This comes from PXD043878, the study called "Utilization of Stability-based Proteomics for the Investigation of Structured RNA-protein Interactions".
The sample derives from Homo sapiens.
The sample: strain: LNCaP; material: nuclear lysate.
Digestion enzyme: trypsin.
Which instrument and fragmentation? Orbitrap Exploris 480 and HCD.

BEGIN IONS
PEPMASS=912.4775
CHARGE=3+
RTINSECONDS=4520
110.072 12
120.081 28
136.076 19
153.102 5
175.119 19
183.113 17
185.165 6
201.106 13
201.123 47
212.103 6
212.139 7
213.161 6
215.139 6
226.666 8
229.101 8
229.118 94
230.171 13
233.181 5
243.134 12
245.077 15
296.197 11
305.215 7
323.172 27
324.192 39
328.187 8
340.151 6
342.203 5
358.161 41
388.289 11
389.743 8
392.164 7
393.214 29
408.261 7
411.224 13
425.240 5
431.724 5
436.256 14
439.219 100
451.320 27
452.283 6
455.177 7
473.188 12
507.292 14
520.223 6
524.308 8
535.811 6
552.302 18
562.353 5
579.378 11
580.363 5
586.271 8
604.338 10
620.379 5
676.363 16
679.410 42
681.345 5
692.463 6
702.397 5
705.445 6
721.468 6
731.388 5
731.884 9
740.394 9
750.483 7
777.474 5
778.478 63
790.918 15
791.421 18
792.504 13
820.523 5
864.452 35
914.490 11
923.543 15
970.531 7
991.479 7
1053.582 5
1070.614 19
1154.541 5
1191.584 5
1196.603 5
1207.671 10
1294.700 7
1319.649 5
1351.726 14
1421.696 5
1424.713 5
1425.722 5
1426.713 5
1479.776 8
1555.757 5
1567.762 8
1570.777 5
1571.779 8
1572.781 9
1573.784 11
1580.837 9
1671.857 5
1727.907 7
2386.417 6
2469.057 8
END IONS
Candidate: (tmtpro)-FRVACAN(deam)RAGQGPFSNSSEK(tmtpro)
Conf.: 70%
Next best: n/a
Precursor neutral mass: 2734.411 Da
Ion assignments: 451.320 -> y1+ | 580.363 -> y2+ | 452.283 -> b1+ | 389.743 -> b4++ | 1294.700 -> b9+ | 1351.726 -> b10+ | 676.363 -> b10++ | 1479.776 -> b11+ | 740.394 -> b11++ | 562.353 -> y2-H2O+ | 1424.713 -> y11-NH3+ | 731.388 -> b11-H2O++ | 731.884 -> b11-NH3++ | 120.081 -> imm(F) | 305.215 -> whole tag | 1425.722 -> y11-NH3+ isotope | 1426.713 -> y11-NH3+ 2nd isotope